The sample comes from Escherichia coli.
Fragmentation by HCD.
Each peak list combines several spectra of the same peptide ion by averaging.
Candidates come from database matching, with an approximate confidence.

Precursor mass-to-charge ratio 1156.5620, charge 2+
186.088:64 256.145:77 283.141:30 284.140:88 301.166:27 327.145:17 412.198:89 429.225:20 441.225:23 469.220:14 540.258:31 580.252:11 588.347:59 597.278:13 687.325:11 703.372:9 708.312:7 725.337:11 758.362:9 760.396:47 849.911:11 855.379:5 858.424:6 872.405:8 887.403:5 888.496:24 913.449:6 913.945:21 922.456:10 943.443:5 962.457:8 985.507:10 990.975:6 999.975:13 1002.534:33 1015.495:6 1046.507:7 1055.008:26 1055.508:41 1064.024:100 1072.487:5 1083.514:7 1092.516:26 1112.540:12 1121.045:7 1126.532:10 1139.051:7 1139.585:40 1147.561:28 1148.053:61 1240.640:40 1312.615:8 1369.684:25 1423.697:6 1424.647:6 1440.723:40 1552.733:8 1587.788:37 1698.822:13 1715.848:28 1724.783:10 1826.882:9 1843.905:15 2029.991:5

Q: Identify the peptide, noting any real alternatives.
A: ANPWQQFAETHNKGDRVEGK, high

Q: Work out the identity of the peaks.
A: 186.09 is b2, 256.15 is PW-CO internal, 283.14 is b3, 284.14 is PW internal, 412.20 is PWQ internal, 441.23 is a4, 469.22 is b4, 540.26 is PWQQ internal, 580.25 is b5-NH3, 588.35 is y5, 597.28 is b5, 687.33 is PWQQF internal, 703.37 is y6, 708.31 is b6-NH3, 725.34 is b6, 758.36 is PWQQFA internal, 760.40 is y7, 849.91 is y15-NH3²⁺, 855.38 is b7-NH3, 858.42 is y15²⁺, 872.41 is b7, 888.50 is y8, 913.45 is y16-H2O²⁺, 913.95 is y16-NH3²⁺, 922.46 is y16²⁺, 943.44 is b8, 985.51 is y9-NH3, 1002.53 is y9, 1015.50 is y17²⁺, 1055.01 is b18²⁺, 1055.51 is y18-NH3²⁺, 1064.02 is y18²⁺, 1072.49 is b9, 1083.51 is b19²⁺, 1112.54 is y19-NH3²⁺, 1121.05 is y19²⁺, 1139.59 is y10, 1147.56 is precursor-H2O²⁺, 1148.05 is precursor-NH3²⁺, 1240.64 is y11, 1369.68 is y12, 1423.70 is y13-NH3, 1424.65 is b12, 1440.72 is y13, 1552.73 is b13, 1587.79 is y14, 1698.82 is y15-NH3, 1715.85 is y15, 1724.78 is b15, 1826.88 is y16-NH3, 1843.91 is y16, 2029.99 is y17

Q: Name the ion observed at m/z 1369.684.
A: What appears at m/z 1369.684 is y12, namely the last 12 residues (ETHNKGDRVEGK), charge 1+.

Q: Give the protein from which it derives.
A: Small ribosomal subunit protein bS1 (rpsA, P0AG67), residues 351 to 370.

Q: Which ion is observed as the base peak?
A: The m/z 1064.024 peak is y18²⁺, meaning the last 18 residues (PWQQFAETHNKGDRVEGK), charge 2+.

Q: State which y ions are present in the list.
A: y5, y6, y7, y8, y9, y10, y11, y12, y13, y14, y15, y16, y17, y18 and y19.